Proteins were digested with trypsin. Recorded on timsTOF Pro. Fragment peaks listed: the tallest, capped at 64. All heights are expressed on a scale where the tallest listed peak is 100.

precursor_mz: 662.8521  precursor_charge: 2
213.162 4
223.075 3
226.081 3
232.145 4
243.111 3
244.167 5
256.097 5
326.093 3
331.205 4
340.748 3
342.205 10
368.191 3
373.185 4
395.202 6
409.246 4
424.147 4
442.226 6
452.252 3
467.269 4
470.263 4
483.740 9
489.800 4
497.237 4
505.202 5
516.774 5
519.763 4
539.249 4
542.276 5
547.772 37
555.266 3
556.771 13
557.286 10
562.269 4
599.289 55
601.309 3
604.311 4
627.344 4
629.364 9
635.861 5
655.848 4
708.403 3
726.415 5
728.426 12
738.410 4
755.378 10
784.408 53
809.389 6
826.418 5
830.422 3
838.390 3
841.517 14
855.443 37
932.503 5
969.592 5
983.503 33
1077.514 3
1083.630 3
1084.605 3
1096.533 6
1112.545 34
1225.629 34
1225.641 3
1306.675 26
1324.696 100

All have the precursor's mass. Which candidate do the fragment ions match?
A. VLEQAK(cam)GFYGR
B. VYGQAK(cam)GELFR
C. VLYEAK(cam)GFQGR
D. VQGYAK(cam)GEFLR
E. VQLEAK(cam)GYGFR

The answer is VLEQAK(cam)GFYGR, option A.

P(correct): 0.90
Assignments:
| m/z | ion |
|---|---|
| 213.162 | b2 |
| 342.205 | b3 |
| 395.202 | y3 |
| 442.226 | int LEQA |
| 452.252 | b4-H2O |
| 470.263 | b4 |
| 483.740 | y8-NH3 2+ |
| 542.276 | y4 |
| 547.772 | y9-H2O 2+ |
| 556.771 | y9 2+ |
| 599.289 | y5 |
| 604.311 | y10-H2O 2+ |
| 708.403 | b6-H2O |
| 726.415 | b6 |
| 784.408 | y6 |
| 855.443 | y7 |
| 983.503 | y8 |
| 1112.545 | y9 |
| 1225.629 | y10 |
| 1324.696 | precursor |